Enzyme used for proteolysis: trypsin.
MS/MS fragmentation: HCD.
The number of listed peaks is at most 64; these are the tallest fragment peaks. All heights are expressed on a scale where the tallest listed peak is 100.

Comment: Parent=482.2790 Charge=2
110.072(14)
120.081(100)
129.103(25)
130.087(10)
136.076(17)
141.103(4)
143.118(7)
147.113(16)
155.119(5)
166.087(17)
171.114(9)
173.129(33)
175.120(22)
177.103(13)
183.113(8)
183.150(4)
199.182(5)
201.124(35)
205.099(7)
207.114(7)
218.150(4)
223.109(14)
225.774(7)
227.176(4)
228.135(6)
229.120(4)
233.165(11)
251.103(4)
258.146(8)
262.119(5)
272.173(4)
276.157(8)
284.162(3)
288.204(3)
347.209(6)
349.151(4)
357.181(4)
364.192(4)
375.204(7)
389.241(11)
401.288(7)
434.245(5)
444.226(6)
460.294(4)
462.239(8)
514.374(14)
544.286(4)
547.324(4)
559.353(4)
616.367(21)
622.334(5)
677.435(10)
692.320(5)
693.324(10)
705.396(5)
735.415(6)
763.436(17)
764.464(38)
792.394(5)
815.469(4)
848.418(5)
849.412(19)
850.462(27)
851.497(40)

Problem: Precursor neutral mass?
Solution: 962.543 Da, i.e. (m/z − 1.00728) × 2.

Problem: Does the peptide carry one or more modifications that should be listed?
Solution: The answer is no.

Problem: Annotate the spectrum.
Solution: 147.11 y1 +K | 276.16 y2 +E | 389.24 y3 +I | 559.35 y5 +GL | 616.37 y6 +G | 763.44 y7 +F | 850.46 y8 +S | 201.12 b2 +IS | 462.24 b5 +FGG | 129.10 y1-H2O | 130.09 y1-NH3 | 258.15 y2-H2O | 183.11 b2-H2O | 444.23 b5-H2O | 173.13 a2 | 143.12 internal GL-CO | 171.11 internal GL | 177.10 internal FG-CO | 199.18 internal LI-CO | 205.10 internal FG | 227.18 internal LI | 228.14 internal GGL | 262.12 internal FGG | 349.15 internal SFGG | 375.20 internal FGGL | 120.08 imm F

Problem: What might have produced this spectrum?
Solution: ISFGGLIEK (firm)

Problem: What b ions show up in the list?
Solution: b2 and b5.